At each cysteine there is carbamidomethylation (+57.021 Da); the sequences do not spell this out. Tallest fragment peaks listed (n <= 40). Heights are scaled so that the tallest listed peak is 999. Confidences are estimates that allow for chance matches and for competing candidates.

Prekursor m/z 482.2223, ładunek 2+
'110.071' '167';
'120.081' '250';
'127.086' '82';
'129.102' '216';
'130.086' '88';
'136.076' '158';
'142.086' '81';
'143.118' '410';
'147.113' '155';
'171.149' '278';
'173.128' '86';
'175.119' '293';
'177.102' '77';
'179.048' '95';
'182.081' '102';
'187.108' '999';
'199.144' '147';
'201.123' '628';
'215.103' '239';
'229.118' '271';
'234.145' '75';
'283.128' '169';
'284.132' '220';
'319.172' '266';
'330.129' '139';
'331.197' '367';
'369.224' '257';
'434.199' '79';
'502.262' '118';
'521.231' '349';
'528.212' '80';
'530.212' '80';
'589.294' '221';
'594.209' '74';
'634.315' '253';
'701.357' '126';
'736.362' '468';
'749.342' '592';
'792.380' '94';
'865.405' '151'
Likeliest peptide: DVDLSDSGR
Match probability: 99%
PTMs: none | Calculated monoisotopic mass: 962.4305 Da | Error: -0.5 ppm | Explained intensity: 36% | Bonds covered: 6 of 8 | Source protein: Neural cell adhesion molecule 2 (NCAM2, A0A3Q1MA33) | Measured neutral mass: 962.430 Da | Order taken from the database: D1-V2, S7-G8
Ions assigned:
'110.071' '167' [?];
'120.081' '250' [?];
'127.086' '82' [?];
'129.102' '216' [?];
'130.086' '88' [?];
'136.076' '158' [?];
'142.086' '81' [?];
'143.118' '410' [?];
'147.113' '155' [?];
'171.149' '278' [?];
'173.128' '86' [?];
'175.119' '293' [y1+];
'177.102' '77' [?];
'179.048' '95' [?];
'182.081' '102' [?];
'187.108' '999' [a2+];
'199.144' '147' [?];
'201.123' '628' [?];
'215.103' '239' [b2+];
'229.118' '271' [?];
'234.145' '75' [?];
'283.128' '169' [?];
'284.132' '220' [?];
'319.172' '266' [y3+];
'330.129' '139' [b3+];
'331.197' '367' [?];
'369.224' '257' [?];
'434.199' '79' [y4+];
'502.262' '118' [?];
'521.231' '349' [y5+];
'528.212' '80' [?];
'530.212' '80' [?];
'589.294' '221' [?];
'594.209' '74' [?];
'634.315' '253' [y6+];
'701.357' '126' [?];
'736.362' '468' [?];
'749.342' '592' [y7+];
'792.380' '94' [?];
'865.405' '151' [?]

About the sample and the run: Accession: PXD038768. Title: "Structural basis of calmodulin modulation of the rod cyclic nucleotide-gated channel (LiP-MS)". Biological source: Bos taurus. Conditions of this sample: material: rod outer segment membranes. Protein digestion was performed with trypsin. Fragmentation was carried out by HCD, with Orbitrap Exploris 480 as the instrument.